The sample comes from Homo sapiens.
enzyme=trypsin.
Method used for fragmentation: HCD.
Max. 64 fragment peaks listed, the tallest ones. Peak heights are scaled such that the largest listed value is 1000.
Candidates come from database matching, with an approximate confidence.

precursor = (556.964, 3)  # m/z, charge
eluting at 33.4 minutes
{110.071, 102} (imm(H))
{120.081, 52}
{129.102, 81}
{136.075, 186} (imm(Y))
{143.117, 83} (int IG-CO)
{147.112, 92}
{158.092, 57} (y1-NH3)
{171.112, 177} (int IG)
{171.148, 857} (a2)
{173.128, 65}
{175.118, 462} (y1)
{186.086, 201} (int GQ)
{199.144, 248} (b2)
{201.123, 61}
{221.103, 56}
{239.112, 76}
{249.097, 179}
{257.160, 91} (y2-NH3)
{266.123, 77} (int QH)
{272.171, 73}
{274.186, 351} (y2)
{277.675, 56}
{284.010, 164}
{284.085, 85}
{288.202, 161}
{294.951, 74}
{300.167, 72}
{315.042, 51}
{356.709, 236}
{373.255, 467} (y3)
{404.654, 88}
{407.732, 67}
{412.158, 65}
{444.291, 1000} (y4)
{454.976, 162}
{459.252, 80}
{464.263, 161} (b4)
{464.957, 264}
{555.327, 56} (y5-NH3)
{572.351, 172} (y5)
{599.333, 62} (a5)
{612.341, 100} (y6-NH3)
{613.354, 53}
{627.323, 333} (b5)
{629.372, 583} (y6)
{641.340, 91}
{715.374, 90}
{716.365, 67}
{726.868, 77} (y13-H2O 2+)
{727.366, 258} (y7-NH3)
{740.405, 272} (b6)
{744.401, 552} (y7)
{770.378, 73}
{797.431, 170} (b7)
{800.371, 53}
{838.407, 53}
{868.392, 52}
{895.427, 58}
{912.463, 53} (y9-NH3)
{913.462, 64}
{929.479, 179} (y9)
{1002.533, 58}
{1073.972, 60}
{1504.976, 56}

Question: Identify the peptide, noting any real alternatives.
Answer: VVQHYIGQDGQAVVR
Estimated confidence: 0.99

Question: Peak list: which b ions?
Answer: b2, b4, b5, b6 and b7.

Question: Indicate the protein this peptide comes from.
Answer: Intermembrane lipid transfer protein VPS13B (VPS13B, Q7Z7G8), residues 2745 to 2759.